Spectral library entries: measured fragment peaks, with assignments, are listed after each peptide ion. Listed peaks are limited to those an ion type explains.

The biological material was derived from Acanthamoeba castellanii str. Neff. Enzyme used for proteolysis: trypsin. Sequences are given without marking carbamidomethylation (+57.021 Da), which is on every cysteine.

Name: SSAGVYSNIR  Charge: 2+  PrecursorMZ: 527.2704
129.066 11 internal AG
136.076 20 Imm-Y
147.077 13 a2
157.061 21 b2-H2O
158.092 4 y1-NH3
175.072 7 b2
175.119 19 y1
228.098 15 b3-H2O
271.177 5 y2-NH3
303.128 8 b4
402.246 4 y3
489.278 30 y4
652.342 100 y5
751.406 9 y6
808.430 72 y7
Posterior probability: 0.99